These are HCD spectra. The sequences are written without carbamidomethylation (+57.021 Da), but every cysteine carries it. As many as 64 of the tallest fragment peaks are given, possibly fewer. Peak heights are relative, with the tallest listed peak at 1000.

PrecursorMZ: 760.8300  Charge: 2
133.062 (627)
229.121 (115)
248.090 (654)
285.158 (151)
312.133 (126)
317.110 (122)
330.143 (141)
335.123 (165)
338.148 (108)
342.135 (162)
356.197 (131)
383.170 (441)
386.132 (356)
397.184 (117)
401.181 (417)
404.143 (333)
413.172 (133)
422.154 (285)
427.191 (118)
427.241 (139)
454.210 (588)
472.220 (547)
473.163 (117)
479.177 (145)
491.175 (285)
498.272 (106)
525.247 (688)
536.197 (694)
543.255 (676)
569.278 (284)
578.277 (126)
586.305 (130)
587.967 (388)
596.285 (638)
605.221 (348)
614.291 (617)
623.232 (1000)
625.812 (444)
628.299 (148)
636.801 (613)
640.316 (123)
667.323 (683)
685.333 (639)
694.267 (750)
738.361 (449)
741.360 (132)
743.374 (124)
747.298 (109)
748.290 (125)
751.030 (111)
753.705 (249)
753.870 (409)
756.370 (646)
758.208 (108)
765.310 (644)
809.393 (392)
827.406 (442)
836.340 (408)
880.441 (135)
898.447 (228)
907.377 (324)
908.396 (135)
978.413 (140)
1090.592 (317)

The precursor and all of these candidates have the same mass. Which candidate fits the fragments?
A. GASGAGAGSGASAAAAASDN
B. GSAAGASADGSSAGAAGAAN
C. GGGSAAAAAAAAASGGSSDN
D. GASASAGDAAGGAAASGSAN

C

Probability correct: 90%
Peak assignments: y1 133.062, y2 248.090, y3 335.123, y4 422.154, y5 479.177, y6 536.197, y7 623.232, y8 694.267, y9 765.310, y10 836.340, y11 907.377, y12 978.413, b5 330.143, b6 401.181, b7 472.220, b8 543.255, b9 614.291, b10 685.333, b11 756.370, b12 827.406, b13 898.447, y3-H2O 317.110, y4-H2O 404.143, y7-H2O 605.221, y9-H2O 747.298, y9-NH3 748.290, b5-H2O 312.133, b6-H2O 383.170, b7-H2O 454.210, b8-H2O 525.247, b9-H2O 596.285, b10-H2O 667.323, b11-H2O 738.361, b12-H2O 809.393, b13-H2O 880.441, internal-AAAA 285.158